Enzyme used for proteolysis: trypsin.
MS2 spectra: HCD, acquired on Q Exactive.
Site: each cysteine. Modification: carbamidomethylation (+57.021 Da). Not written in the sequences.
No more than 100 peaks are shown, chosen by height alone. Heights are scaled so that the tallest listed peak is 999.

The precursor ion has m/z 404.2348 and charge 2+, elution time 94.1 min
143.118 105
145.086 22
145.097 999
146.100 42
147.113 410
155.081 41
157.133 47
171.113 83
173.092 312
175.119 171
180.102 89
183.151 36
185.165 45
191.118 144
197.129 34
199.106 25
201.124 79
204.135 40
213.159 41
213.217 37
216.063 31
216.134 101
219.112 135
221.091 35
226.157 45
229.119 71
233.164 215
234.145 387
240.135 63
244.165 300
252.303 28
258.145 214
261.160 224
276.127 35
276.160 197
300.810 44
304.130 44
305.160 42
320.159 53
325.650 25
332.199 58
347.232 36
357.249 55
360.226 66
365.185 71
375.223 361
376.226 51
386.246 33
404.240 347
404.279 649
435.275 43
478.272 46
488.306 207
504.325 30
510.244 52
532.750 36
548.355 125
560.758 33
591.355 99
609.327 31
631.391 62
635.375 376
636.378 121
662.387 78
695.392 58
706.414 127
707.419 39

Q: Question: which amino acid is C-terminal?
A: Residue: lysine (K).

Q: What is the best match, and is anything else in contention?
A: TAFIVEK
Certainty: confident
Could also be: none found

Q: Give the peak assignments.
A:
- y1, 147.11
- y2, 276.16
- y3, 375.22
- y4, 488.31
- y5, 635.38
- y6, 706.41
- b2, 173.09
- b3, 320.16
- y2-18, 258.15
- b2-18, 155.08
- a2, 145.10
- internal IV-28, 185.17
- internal AF-28, 191.12
- internal VE-28, 201.12
- internal IV, 213.16
- internal AF, 219.11
- internal VE, 229.12
- internal FI-28, 233.16
- internal FI, 261.16
- internal AFI, 332.20
- internal FIV, 360.23
- a2 isotope, 146.10
- y3 isotope, 376.23
- y5 isotope, 636.38
- y6 isotope, 707.42

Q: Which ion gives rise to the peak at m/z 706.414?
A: m/z 706.414 is identified as y6, representing the last 6 residues (AFIVEK), charge 1+.

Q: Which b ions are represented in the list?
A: b2 and b3.